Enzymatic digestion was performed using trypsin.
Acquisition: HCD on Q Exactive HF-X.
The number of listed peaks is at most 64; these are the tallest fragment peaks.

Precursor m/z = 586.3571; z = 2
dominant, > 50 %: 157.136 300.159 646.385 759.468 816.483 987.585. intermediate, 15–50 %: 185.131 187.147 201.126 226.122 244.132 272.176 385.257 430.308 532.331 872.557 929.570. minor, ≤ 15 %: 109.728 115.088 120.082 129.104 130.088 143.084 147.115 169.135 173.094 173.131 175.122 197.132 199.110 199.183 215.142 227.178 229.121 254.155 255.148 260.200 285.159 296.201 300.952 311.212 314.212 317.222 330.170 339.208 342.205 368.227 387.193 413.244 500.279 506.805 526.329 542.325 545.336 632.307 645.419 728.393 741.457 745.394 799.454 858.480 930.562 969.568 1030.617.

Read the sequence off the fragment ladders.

A neutral mass of 1170.700 Da follows from the precursor at m/z 586.3571 with charge 2+.

y ladder, read from the C-terminal end, beginning with water plus a proton (19.018):
y1 147.115: +128.097 = K
y2 260.200: +113.085 = L/I
y3 317.222: +57.022 = G
y4 430.308: +113.086 = L/I
y5 545.336: +115.028 = D
y6 646.385: +101.049 = T
y7 759.468: +113.083 = L/I
y8 872.557: +113.089 = L/I
y9 987.585: +115.028 = D
What remains between the final y ion and the whole peptide (MH+)? 184.12 = perhaps A + L/I (order unknown)

Series: b; read from: N-terminus; start: a proton (1.007):
b2 185.131: +184.124 = perhaps A + L/I (order unknown)
b3 300.159: +115.028 = D
b4 413.244: +113.085 = L/I
b5 526.329: +113.085 = L/I

Together the steps give (184.124 Da)DLLTDLGLK, with each open stretch written as its mass. Read L as L or I.

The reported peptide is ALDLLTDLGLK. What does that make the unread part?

AL accounts for the 184.124 gap (calc. 184.121).
Its calculated mass is 1170.686 Da, and the precursor gives 1170.700.

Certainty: high
Peak annotations: 147.115: y1; 260.200: y2; 317.222: y3; 430.308: y4; 545.336: y5; 646.385: y6; 759.468: y7; 872.557: y8; 987.585: y9; 185.131: b2; 300.159: b3; 413.244: b4; 526.329: b5; 129.104: y1-18; 130.088: y1-17; 741.457: y7-18; 969.568: y9-18; 542.325: y10-17^2; 157.136: a2; 187.147: LT-28 internal; 197.132: LT-18 internal; 199.183: LL-28 internal; 201.126: LD-28 internal; 215.142: LT internal; 227.178: LL internal; 229.121: LD internal; 330.170: LTD internal; 342.205: LDL internal; 387.193: TDLG internal